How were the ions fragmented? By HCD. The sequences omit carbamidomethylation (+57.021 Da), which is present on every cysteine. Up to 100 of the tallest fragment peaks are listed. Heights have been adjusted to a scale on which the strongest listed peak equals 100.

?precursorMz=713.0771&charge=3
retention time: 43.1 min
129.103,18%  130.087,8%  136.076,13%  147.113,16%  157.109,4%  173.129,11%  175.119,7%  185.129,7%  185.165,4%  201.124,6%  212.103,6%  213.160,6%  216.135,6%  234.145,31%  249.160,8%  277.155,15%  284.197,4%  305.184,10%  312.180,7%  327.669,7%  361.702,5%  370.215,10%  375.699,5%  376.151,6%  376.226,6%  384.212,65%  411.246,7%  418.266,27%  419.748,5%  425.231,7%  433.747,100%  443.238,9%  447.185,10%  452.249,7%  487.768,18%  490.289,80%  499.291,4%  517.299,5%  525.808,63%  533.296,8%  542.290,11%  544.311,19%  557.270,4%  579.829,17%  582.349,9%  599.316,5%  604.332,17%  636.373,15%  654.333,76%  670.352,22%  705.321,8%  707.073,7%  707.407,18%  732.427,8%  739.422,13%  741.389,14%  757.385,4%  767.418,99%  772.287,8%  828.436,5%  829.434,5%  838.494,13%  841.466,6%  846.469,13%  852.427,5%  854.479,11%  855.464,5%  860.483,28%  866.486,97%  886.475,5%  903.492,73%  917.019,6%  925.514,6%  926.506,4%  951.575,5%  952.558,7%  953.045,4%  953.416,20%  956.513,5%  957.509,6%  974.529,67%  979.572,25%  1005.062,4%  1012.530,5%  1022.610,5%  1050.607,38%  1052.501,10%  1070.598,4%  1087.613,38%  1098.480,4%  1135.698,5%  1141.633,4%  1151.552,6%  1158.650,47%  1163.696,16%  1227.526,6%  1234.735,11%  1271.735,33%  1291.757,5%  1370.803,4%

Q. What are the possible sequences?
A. RQASPNIVIALAGNKADLASK
Confidence: 0.99

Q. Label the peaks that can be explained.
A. 147.113: y1, 234.145: y2, 305.184: y3, 418.266: y4, 533.296: y5, 604.332: y6, 732.427: y7, 846.469: y8, 903.492: y9, 452.249: y9^2, 974.529: y10, 487.768: y10^2, 1087.613: y11, 544.311: y11^2, 1158.650: y12, 579.829: y12^2, 1271.735: y13, 636.373: y13^2, 1370.803: y14, 443.238: b4, 654.333: b6, 327.669: b6^2, 767.418: b7, 384.212: b7^2, 866.486: b8, 433.747: b8^2, 979.572: b9, 490.289: b9^2, 1050.607: b10, 525.808: b10^2, 1163.696: b11, 582.349: b11^2, 1234.735: b12, 1291.757: b13, 860.483: b17^2, 917.019: b18^2, 129.103: y1-H2O, 130.087: y1-NH3, 216.135: y2-H2O, 201.124: y4-NH3^2, 956.513: y10-H2O, 957.509: y10-NH3, 1141.633: y12-NH3, 425.231: b4-H2O, 375.699: b7-NH3^2, 517.299: b10-NH3^2, 739.422: a7, 838.494: a8, 951.575: a9, 1022.610: a10, 1135.698: a11, 707.073: precursor-H2O^3, 707.407: precursor-NH3^3, 185.129: internal IA, 185.165: internal IV-CO, 212.103: internal PN, 213.160: internal IV, 284.197: internal VIA

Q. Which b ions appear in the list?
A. b4, b6, b7, b8, b9, b10, b11, b12, b13, b17 and b18.

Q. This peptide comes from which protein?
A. Ras-related protein Rab-5C (RAB5C, P51148), residues 121 to 141.

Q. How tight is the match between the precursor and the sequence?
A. The theoretical value, m/z 713.0744, yields a relative error of +3.7 ppm.

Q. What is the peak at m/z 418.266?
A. The peak at m/z 418.266 belongs to y4, i.e. the last 4 residues (LASK), charge 1+.